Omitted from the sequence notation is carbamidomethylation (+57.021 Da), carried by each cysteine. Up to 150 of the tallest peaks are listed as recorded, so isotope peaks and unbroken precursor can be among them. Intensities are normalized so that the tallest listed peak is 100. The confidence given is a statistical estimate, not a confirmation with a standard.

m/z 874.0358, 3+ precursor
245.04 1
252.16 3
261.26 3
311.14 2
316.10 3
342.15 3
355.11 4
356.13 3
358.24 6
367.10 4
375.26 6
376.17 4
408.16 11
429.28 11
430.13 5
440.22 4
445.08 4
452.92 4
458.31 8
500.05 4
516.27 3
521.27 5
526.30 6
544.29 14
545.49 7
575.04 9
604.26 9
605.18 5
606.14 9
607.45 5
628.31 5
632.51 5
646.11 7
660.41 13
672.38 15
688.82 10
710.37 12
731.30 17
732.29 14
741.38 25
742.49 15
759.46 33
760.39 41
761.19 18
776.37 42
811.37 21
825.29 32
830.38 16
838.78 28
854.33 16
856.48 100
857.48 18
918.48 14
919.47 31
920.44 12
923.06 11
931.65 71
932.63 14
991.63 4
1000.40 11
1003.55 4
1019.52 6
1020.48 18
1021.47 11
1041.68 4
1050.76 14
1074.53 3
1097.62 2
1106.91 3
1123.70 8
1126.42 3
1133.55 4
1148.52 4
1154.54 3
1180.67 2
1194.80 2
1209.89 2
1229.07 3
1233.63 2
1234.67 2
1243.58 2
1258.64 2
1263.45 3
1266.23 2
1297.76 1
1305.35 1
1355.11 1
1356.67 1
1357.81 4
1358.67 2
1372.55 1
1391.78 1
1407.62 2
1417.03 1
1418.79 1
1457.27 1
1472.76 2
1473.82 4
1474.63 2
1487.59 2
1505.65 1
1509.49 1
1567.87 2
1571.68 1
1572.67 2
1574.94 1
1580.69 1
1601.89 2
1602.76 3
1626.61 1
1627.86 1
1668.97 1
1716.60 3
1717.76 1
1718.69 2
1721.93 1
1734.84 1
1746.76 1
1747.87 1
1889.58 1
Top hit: YDEITHPPSTTDDEN[Deamidated]GDKNDNGGK, probability 0.80; or YDEITHPPSTTDDENGDKNDN[Deamidated]GGK, probability 0.10
Too few site-determining ions to place the modification firmly.
Protein match: SWI/SNF complex subunit SWI3 (SWI3, P32591)
Protein positions: 464-487
Species: Saccharomyces cerevisiae
Fragment annotation under the best match:
y4 375.26
y6 604.26
y9++ 452.92
y10 1019.52
y11 1148.52
y11++ 575.04
y12 1263.45
y12++ 632.51
y15 1580.69
y18++ 931.65
y20++ 1050.76
y21++ 1106.91
b3 408.16
b4 521.27
b6 759.46
b7 856.48
b12 1357.81
b13 1472.76
b15 1716.60
b21++ 1180.67
y4-NH3 358.24
y8-NH3 830.38
y20-H2O++ 1041.68
b6-H2O 741.38
y14-H2O++ or a6 731.30
y16-H2O++ or b23+++ 825.29
y6 isotope 605.18
b6-H2O isotope 742.49
b7 isotope 857.48
b12 isotope 1358.67
b15 isotope 1717.76

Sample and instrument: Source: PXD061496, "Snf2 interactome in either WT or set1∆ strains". Sample from Saccharomyces cerevisiae. Conditions of this sample: material: Snf2-GFP affinity purification; extract: GFP nanobody pull-down, in-gel trypsin digest. Digestion was done with trypsin. The mass spectrometer was Orbitrap Fusion. The fragment scans are low resolution (about ±0.5 m/z).